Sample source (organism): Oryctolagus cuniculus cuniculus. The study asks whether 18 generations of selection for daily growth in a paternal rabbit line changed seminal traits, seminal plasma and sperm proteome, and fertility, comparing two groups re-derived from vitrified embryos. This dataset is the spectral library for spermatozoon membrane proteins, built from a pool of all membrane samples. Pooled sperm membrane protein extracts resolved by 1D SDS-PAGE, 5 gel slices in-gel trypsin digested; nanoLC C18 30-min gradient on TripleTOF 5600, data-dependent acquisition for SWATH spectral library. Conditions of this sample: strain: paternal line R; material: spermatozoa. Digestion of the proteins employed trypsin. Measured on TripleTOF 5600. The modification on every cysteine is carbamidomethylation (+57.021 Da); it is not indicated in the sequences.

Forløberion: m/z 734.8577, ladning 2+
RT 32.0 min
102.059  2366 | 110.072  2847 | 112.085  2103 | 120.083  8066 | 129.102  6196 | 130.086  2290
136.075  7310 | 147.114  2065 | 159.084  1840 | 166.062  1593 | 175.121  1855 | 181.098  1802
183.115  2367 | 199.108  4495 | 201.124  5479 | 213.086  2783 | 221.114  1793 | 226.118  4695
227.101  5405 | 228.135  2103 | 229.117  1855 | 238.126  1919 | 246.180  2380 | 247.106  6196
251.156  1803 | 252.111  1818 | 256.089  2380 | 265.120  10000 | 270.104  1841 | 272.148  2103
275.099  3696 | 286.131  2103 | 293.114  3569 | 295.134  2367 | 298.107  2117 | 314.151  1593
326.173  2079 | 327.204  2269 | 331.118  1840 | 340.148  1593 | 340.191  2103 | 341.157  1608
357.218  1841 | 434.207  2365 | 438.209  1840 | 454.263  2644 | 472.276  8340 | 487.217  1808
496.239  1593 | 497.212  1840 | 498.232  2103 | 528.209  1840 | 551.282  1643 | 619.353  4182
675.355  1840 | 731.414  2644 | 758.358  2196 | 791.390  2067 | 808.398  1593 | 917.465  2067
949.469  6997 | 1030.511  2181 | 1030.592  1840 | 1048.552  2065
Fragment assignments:
147.11	y1
246.18	y2
472.28	y4
619.35	y5
791.39	y7
949.47	y9
1048.55	y10
293.11	b2
129.10	y1-H2O
130.09	y1-NH3
357.22	y3-H2O
454.26	y4-H2O
1030.51	y10-H2O
275.10	b2-H2O
265.12	a2
326.17	int(PEV)
120.08	Imm-F
136.08	Imm-Y
Assignment: EYQVSAGDFPEVK
Confidence in the match: probable, 90%
Lower-ranked matches: n/a
Elemental formula: C66H97N15O23; Precursor error: +8.6 ppm; Matched intensity: 42%; Cleavages seen: 8 of 12; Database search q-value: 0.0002; Taxon: Oryctolagus cuniculus; Precursor neutral mass: 1467.701 Da; Stretches of unproven order: E1-Y2, S5-A6, G7-D8, P10-E11